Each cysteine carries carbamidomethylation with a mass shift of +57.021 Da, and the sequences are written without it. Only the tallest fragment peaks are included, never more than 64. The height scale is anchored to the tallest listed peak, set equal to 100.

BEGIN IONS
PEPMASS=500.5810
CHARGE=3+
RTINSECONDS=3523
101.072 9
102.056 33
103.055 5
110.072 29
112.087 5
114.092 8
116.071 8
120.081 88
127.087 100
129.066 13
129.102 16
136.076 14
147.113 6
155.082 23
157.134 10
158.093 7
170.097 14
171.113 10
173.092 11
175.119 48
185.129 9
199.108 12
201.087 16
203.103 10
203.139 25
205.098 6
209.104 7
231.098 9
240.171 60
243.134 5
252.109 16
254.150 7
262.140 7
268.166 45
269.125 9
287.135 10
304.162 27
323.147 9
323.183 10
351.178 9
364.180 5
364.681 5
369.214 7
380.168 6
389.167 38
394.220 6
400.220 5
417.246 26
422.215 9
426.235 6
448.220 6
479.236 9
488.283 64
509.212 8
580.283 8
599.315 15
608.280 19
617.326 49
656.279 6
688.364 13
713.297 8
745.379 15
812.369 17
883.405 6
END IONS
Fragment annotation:
175.119  y1
304.162  y2
417.246  y3
488.283  y4
617.326  y5
688.364  y6
745.379  y7
351.178  b4
422.215  b5
479.236  b6
608.280  b7
812.369  b9
883.405  b10
158.093  y1-NH3
287.135  y2-NH3
400.220  y3-NH3
599.315  y5-H2O
364.681  y7-NH3^2+
129.102  a2
323.183  a4
394.220  a5
580.283  a7
101.072  internal AG-CO
129.066  internal AG
157.134  internal AL-CO
173.092  internal AE-CO
185.129  internal AL
201.087  internal AE
205.098  internal FG
209.104  internal HA
243.134  internal LE
252.109  internal GGH
323.147  internal GGHA
102.056  E immonium
110.072  H immonium
112.087  R-NH3 immonium
120.081  F immonium
Peptide: VGGHAGEFGAEALER
Posterior probability: 99%
Monoisotopic mass: 1498.7165 Da
Explained intensity: 59%
Bond coverage: 11 of 14
Observed mass: 1498.721 Da

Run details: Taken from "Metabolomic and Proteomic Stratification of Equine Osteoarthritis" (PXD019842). The sample under study is from Equus caballus. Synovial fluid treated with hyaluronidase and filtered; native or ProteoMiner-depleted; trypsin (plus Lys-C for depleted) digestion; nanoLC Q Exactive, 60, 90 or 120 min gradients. Sample conditions: material: synovial fluid; extract: ProteoMiner depleted. enzyme=trypsin. Data were collected on Q Exactive.